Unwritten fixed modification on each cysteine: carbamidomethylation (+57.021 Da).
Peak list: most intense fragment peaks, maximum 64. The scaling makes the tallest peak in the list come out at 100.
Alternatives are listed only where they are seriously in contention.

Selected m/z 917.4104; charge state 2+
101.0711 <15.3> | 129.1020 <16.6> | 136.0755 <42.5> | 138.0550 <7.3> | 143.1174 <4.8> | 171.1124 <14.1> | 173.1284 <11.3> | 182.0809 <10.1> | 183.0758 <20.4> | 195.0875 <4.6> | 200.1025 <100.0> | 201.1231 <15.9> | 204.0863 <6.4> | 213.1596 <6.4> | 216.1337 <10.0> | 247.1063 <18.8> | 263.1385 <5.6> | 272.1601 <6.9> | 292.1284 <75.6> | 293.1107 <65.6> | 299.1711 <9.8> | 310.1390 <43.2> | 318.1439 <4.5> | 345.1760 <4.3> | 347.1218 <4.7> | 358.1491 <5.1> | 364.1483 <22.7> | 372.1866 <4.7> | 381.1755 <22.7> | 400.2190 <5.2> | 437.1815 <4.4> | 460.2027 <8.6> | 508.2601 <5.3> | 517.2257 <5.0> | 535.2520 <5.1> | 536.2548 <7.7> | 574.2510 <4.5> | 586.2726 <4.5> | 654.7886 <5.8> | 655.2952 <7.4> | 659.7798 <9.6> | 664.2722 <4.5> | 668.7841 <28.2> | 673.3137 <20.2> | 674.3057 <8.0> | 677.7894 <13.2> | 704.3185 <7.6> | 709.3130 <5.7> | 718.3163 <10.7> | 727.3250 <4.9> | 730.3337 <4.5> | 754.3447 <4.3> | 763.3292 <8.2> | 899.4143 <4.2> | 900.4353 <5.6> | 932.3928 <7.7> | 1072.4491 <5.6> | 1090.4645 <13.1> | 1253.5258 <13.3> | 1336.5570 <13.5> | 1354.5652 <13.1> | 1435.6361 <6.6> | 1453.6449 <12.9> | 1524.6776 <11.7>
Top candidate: SKEDGGVGSDSAYTVAQY, 0.99
Modifications: none
Formula: C77H116N20O32
Monoisotopic mass: 1832.8065 Da
Precursor mass error: -0.1 ppm
Protein match: (thale cress) hypothetical protein (AXX17_At1g17890, A0A178W6J0)
Position in protein: 194-211
Protein's organism: Arabidopsis thaliana
Neutral mass: 1832.806 Da
Cleavage: one end was not made by the enzyme
Order not fixed by the main ion series: S1-K2, S9-D10, S11-A12
Fragment ions:
200.10 → AQ internal
292.13 → y2-H2O
293.11 → y2-NH3
310.14 → y2
136.08 → Imm-Y
668.78 → b14-H2O++
364.15 → y3-NH3
381.18 → y3
673.31 → b7
201.12 → TV internal
101.07 → Imm-Q
171.11 → VA internal
1336.56 → b14-H2O
1253.53 → b13
677.79 → b14++
1090.46 → b12
1354.57 → b14
1453.64 → b15
1524.68 → b16
173.13 → TV-CO internal
718.32 → b15-H2O++
182.08 → y1
216.13 → b2
299.17 → VAQ internal
460.20 → b4
932.39 → b10
272.16 → TVA internal
1435.64 → b15-H2O
1072.45 → b12-H2O
400.22 → TVAQ internal
517.23 → b5
727.33 → b15++
143.12 → VA-CO internal
347.12 → GSDS internal
574.25 → b6
730.33 → b8
345.18 → b3

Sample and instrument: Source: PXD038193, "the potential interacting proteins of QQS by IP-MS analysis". Origin (species): Arabidopsis thaliana. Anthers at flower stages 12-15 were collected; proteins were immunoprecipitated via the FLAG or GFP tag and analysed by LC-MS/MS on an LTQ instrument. Sample conditions: material: anthers; time: flower stage 12-15; genotype: QQS overexpression (35S:QQS-Flag); extract: anti-FLAG immunoprecipitation. Protein cleavage by trypsin. Acquired on LTQ with HCD.